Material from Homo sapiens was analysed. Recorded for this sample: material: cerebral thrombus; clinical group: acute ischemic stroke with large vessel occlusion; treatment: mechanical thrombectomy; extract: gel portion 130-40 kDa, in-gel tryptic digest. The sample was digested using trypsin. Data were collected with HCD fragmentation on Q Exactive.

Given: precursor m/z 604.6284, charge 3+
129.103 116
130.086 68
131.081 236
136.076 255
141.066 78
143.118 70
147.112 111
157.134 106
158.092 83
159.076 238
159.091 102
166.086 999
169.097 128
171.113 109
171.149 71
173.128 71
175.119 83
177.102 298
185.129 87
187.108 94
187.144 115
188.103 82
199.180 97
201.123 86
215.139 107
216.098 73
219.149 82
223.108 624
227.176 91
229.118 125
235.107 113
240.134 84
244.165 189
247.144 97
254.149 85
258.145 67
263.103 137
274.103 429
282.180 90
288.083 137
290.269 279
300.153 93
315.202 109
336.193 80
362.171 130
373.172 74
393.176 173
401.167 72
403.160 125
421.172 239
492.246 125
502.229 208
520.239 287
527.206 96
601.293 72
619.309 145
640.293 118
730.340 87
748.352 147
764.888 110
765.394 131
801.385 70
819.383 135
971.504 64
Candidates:
  SADFVVEAIGDDVGTLGF [99%]
Formula: C81H122N18O29
Calculated monoisotopic mass: 1810.8625 Da
Error: +0.5 ppm
Explained intensity: 67%
Cleavages seen: 10 of 17
Protein: Filamin-A (FLNA, P21333)
Location: 594-611
Cleavage: one end was not made by the enzyme
Order not fixed by the main ion series: S1-A2, I9-T15
Assigned peaks:
166.086 y1
223.108 y2
336.193 y3
159.076 b2
274.103 b3
421.172 b4
520.239 b5
619.309 b6
748.352 b7
819.383 b8
141.066 b2-H2O
403.160 b4-H2O
502.229 b5-H2O
601.293 b6-H2O
730.340 b7-H2O
801.385 b8-H2O
131.081 a2
393.176 a4
492.246 a5
143.118 internal IG-CO
157.134 internal AI-CO
171.113 internal IG
185.129 internal AI
187.144 internal TL-CO
201.123 internal VE-CO
215.139 internal TL
219.149 internal FV-CO
229.118 internal VE
235.107 internal DF-CO
240.134 internal VGT-H2O
247.144 internal FV
258.145 internal VGT
263.103 internal DF
288.083 internal GDD
300.153 internal VEA
362.171 internal DFV
373.172 internal DVGT
401.167 internal IGDD